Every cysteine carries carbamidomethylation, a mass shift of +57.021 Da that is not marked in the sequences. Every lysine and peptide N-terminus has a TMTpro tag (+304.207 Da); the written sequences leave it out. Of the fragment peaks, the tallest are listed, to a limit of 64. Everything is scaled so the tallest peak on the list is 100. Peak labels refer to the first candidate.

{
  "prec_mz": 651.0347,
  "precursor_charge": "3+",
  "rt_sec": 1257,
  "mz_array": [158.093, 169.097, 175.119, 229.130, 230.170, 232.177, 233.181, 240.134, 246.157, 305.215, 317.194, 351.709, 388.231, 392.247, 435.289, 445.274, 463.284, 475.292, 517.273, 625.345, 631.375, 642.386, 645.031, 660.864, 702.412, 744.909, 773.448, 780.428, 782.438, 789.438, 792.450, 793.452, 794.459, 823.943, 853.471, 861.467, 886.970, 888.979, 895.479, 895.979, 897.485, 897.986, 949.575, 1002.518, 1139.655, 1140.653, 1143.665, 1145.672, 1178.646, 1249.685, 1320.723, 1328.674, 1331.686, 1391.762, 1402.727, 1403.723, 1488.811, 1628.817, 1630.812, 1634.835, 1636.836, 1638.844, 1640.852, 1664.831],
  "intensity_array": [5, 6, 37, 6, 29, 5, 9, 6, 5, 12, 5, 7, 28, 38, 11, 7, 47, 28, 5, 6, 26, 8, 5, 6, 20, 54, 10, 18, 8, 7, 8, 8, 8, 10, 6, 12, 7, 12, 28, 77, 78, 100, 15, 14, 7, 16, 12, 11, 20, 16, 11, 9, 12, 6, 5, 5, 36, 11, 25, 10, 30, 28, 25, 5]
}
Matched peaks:
y1 +R	175.119
y2 +A	246.157
y3 +A	317.194
y4 +A	388.231
y5 +E	517.273
y6 +K	949.575
y6²⁺	475.292
y9 +GGD	1178.646
y10 +A	1249.685
y10²⁺	625.345
y11 +A	1320.723
y11²⁺	660.864
y12 +A	1391.762
y13 +P	1488.811
y13²⁺	744.909
y14²⁺ +A	780.428
b1 +S	392.247
b2 +A	463.284
b4 +PA	631.375
b5 +A	702.412
b6 +A	773.448
b9 +GGD	1002.518
b11²⁺ +KE	782.438
b13²⁺ +AA	853.471
y1-NH3	158.093
y2-NH3	229.130
b2-H2O	445.274
a2	435.289
parent-H2O³⁺	645.031
internal-AP	169.097
internal-APA	240.134
whole tag	305.215
Candidate: SAPAAAGGDKEAAAR (0.99)
Chemical formula: C70[13C]14H141N21[15N]4O27
Calculated mass: 1950.0780 Da
Matched intensity: 46%
Bonds covered: 12 of 14
Taxon: Homo sapiens
Observed mass: 1950.082 Da
Order not shown by the fragments: G7-D9

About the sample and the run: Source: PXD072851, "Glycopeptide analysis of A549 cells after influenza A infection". The sample: organism: Homo sapiens; influenza A virus; strain: A549; material: cells; fraction: F13. Digestion protease: trypsin. Fragmentation technique: HCD.